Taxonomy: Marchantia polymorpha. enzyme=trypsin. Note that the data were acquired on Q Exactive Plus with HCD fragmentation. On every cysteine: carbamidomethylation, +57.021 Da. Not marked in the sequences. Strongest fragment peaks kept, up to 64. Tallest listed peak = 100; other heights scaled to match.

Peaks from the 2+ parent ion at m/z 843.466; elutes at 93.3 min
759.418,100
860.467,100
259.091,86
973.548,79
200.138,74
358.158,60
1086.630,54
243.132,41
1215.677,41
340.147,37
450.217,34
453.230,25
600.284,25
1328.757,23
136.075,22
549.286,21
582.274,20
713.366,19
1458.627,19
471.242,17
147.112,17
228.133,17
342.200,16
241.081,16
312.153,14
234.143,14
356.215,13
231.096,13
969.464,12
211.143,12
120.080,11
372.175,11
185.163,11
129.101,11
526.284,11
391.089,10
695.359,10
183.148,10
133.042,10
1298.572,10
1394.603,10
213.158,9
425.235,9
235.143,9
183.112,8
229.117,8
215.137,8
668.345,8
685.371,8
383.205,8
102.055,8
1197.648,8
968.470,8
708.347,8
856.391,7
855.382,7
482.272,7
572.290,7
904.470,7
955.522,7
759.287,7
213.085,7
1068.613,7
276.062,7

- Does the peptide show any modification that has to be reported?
  No modification to report.

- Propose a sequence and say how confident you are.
  EEVLELLTPIVTDSK (high)

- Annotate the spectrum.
  a1 102.055; y1-H2O 129.101; y1 147.112; internal PI-CO 183.148; internal VL-CO 185.163; internal PI 211.143; internal VL 213.158; internal LT 215.137; internal EV 229.117; a2 231.096; y2 234.143; b2-H2O 241.081; internal LE 243.132; b2 259.091; b3-H2O 340.147; internal EVL 342.200; internal LEL 356.215; b3 358.158; y4 450.217; b4-H2O 453.230; b4 471.242; internal PIVTD 526.284; y5 549.286; a5 572.290; b5-H2O 582.274; b5 600.284; a6 685.371; b6-H2O 695.359; b6 713.366; y7 759.418; y8 860.467; y9 973.548; y10-H2O 1068.613; y10 1086.630; y11 1215.677; y12 1328.757

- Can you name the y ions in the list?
  y1, y2, y4, y5, y7, y8, y9, y10, y11 and y12.

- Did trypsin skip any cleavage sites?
  Missed sites: 0.

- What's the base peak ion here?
  Peak at m/z 759.418, assigned y7: the last 7 residues (PIVTDSK), charge 1+.